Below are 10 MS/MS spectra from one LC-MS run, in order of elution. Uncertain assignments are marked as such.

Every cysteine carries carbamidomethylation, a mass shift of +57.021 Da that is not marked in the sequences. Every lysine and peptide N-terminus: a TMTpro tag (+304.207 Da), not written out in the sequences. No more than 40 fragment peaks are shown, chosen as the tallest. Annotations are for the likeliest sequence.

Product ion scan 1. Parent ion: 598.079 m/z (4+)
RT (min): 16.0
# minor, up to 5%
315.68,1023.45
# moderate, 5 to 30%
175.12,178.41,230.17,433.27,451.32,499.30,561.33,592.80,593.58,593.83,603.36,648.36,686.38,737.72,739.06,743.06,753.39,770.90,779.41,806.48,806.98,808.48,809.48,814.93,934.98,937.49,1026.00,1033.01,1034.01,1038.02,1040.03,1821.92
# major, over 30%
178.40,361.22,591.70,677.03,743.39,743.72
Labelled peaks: y3 (361.22); y8^2 (603.36); y1 (175.12); b3 (648.36); precursor-NH3^4 (593.83); y13^2 (814.93); y6 (686.38); precursor-H2O^4 (593.58); b1 (433.27); y12^2 (779.41); b2 (561.33); y12-NH3^2 (770.90)
Best match: QQSIAGSADSKPIDVSR and a sodium ion in place of a proton (+21.982 Da), position not fixed by the fragments
Certainty: 0.90
Taxon: Homo sapiens

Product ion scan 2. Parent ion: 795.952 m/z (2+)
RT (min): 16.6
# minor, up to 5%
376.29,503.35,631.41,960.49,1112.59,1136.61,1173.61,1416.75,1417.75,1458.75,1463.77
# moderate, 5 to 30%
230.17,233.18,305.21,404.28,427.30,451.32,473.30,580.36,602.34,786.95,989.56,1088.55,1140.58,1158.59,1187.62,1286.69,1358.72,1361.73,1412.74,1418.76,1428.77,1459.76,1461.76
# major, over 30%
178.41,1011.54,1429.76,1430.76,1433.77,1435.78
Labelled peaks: b8 (1011.54); y9 (1187.62); b1 (404.28); y8 (1088.55); b9 (1140.58); precursor-H2O^2 (786.95); tag ion (305.21); y1 (451.32); y2 (580.36); b2 (503.35); a1 (376.29); a9 (1112.59); b4 (631.41); y6 (960.49)
Best match: VVGAVGSDEK with a sodium ion in place of a proton (+21.982 Da); the site is not settled
Certainty: 0.90
Taxon: Homo sapiens

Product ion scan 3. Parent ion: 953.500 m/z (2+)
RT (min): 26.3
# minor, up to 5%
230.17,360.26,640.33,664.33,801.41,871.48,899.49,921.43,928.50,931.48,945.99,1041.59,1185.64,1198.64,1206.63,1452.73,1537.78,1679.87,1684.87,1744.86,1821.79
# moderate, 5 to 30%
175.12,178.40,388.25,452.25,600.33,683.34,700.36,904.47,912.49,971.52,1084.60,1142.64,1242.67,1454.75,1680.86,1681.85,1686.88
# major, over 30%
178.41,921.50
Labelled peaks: precursor-CH4SO^2 (921.50); y12 (1242.67); y14 (1454.75); y6 (700.36); b1 (452.25); b3-CH4SO (600.33); y6-NH3 (683.34); b9-CH4SO (1142.64); y1 (175.12); y10 (1084.60); y9 (971.52); y7 (801.41); b8-CH4SO (1041.59); b3 (664.33); b9 (1206.63); b7-CH4SO (928.50); b6-CH4SO (871.48); y11 (1185.64)
Best match: M[Oxidation]PDGTLGLTPPTTER
Certainty: 0.99
Taxon: Homo sapiens

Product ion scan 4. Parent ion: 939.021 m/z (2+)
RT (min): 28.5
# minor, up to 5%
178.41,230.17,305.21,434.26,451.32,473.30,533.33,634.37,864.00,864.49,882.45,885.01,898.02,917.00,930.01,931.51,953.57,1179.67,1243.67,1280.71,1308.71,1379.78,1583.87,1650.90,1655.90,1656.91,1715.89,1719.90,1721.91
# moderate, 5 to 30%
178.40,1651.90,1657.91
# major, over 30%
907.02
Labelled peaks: precursor-CH4SO^2 (907.02); y8-CH4SO (1179.67); b1 (434.26); y10-CH4SO (1379.78); b3 (634.37); y9-CH4SO (1280.71); b2 (533.33); y8 (1243.67); precursor-H2O^2 (930.01); b5 (882.45); y1 (451.32); tag ion (305.21)
Best match: EVTPEGLQM[Oxidation]VK and a sodium ion in place of a proton (+21.982 Da), position not fixed by the fragments
Certainty: 0.40

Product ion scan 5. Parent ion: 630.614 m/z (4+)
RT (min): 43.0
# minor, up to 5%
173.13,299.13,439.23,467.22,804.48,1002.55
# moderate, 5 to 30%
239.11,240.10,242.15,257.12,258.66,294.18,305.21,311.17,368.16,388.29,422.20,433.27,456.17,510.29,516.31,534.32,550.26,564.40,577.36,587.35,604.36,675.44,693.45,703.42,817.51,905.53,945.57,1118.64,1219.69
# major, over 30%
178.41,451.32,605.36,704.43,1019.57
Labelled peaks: b4 (704.43); b3 (605.36); y1 (451.32); y6 (1019.57); b5 (817.51); b2 (534.32); y2 (564.40); y8 (1219.69); y3 (693.45); b1 (433.27); y3-H2O (675.44); b2-H2O (516.31); internal-QQ (257.12); tag ion (305.21); internal-LQ (242.15); y6^2 (510.29); b6 (945.57); y5 (905.53); y7 (1118.64); a3 (577.36); b3-H2O (587.35); internal-NT[Dehydrated]EE (456.17); y4-H2O (804.48); y6-NH3 (1002.55)
Best match: QTAVLQQQVTVNT[Dehydrated]EELK
Certainty: 0.55
Next best: QTAVLQQQVTVNTE[Dehydrated]ELK 0.30
Taxon: Homo sapiens

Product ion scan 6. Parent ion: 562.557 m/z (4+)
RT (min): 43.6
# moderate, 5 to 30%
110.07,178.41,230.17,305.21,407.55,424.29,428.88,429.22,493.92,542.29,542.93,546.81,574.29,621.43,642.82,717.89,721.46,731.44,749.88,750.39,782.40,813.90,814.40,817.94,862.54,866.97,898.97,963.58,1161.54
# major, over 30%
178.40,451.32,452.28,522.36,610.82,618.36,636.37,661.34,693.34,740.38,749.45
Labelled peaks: b1 (452.28); b3 (636.37); b4 (749.45); y2 (522.36); y9-CH4SO^2 (661.34); b3-H2O (618.36); y1 (451.32); b10^2 (740.38); y9^2 (693.34); y8-CH4SO^2 (610.82); y10-CH4SO^2 (717.89); y8^2 (642.82); y7-CH4SO^2 (542.29); y10^2 isotope (750.39); H immonium (110.07); y7^2 (574.29); y10^2 (749.88); a4 (721.46); tag ion (305.21); a1 (424.29); b5 (862.54); b4-H2O (731.44); y8^3 isotope (429.22); y3 (621.43); b11^2 isotope (814.40); b6 (963.58); y8^3 (428.88); b11^2 (813.90)
Best match: FPSLLTHNENM[Oxidation]VAK, carrying a sodium ion in place of a proton (+21.982 Da) at an undetermined site
Certainty: 0.90
Taxon: Homo sapiens

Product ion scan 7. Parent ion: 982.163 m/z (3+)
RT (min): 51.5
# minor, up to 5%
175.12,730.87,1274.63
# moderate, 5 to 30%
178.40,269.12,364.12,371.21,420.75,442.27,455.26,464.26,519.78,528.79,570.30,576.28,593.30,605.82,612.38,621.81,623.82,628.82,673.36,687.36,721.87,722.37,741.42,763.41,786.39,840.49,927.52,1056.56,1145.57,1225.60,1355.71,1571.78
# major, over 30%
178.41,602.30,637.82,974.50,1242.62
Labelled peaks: y11 (1242.62); b8^2 (602.30); b9^2 (637.82); y8 (974.50); b7^2 (528.79); b5 (840.49); b7-H2O^2 (519.78); b4 (741.42); y4-NH3 (576.28); b11-H2O^2 isotope (722.37); y14 (1571.78); b7 (1056.56); b11-H2O^2 (721.87); y4 (593.30); b4^2 (371.21); internal-PGN (269.12); b10^2 (687.36); b5^2 (420.75); y12 (1355.71); b3 (612.38); y11^2 (621.81); b1 (442.27); b6^2 (464.26); b6-H2O^2 (455.26); y10 (1145.57); b6 (927.52); y11-NH3 (1225.60); y14^2 (786.39); y6 (763.41); internal-SEM[Oxidation] (364.12); b9-H2O^2 (628.82); b9 (1274.63); b11^2 (730.87); y1 (175.12)
Best match: HGLEVSEM[Oxidation]AVSELPGNPNAVW[Dioxidation]TVR
Certainty: 0.85
Taxon: Homo sapiens

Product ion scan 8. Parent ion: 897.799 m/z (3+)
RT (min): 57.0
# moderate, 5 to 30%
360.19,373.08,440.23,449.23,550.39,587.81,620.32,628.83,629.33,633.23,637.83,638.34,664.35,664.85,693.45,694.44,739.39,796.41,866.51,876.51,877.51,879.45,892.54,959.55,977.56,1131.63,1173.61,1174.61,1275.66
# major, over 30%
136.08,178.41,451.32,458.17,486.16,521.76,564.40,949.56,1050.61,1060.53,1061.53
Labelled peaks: y1 (451.32); Y immonium (136.08); y2 (564.40); b7 isotope (1061.53); b7 (1060.53); b6-H2O (879.45); b8 (1173.61); y6-H3PO4 (977.56); y9-H2O^2 (664.85); b4 (739.39); b5 (796.41); y3 (693.45); y5-H3PO4 isotope (877.51); y5-H3PO4 (876.51)
Best match: GEFTGTYITAVTATS[Phospho]NEIK
Certainty: 0.90
Taxon: Gallus gallus

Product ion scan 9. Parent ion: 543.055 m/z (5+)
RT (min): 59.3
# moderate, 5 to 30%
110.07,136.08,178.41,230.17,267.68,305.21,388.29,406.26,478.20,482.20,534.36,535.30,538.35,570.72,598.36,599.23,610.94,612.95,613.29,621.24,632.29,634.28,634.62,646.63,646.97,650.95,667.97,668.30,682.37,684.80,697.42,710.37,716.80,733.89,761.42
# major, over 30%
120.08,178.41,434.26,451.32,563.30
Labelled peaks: F immonium (120.08); b2 (563.30); b1 (434.26); y1 (451.32); tag ion (305.21); Y immonium (136.08); H immonium (110.07); b3 (710.37); y12^3 isotope (634.62); y2-CH4SO (534.36); a2 (535.30); y12^3 (634.28); y8^2 (716.80); y3-CH4SO (697.42); y13^3 isotope (668.30); y8-CH4SO^2 (684.80); a1 (406.26); y2 (598.36); y3 (761.42); a3 (682.37); y13^3 (667.97)
Best match: EEFTAFLHPEEYDYM[Oxidation]K + a calcium ion in place of two protons (+37.947 Da) (site open)
Certainty: 0.90
Taxon: Homo sapiens

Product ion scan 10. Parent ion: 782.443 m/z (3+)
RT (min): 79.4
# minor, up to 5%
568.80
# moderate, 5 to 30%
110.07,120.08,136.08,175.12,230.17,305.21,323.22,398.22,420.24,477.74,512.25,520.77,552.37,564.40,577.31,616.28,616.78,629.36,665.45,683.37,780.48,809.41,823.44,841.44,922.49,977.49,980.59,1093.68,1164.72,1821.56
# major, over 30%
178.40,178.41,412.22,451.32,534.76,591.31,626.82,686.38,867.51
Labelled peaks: b8^2 (534.76); b6^2 (412.22); y1 (451.32); b10^2 (626.82); b9^2 (591.31); b5 (686.38); y5 (867.51); y2 (552.37); b7^2 (477.74); y6 (980.59); H immonium (110.07); y3 (665.45); y4 (780.48); b11^2 (683.37); tag ion (305.21); y8 (1164.72); y7 (1093.68); b6 (823.44); b4 (629.36)
Best match: N[Ammonia-loss]GGLGHMNIALLSDLTK
Certainty: 0.70

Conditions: Species: Homo sapiens. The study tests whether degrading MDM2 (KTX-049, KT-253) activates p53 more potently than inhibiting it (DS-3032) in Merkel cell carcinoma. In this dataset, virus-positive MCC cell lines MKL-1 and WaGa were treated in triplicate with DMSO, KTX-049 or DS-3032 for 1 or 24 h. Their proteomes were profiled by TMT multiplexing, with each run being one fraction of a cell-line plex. The protease used was trypsin. The spectra come from Orbitrap Fusion Lumos, and fragmentation was by HCD.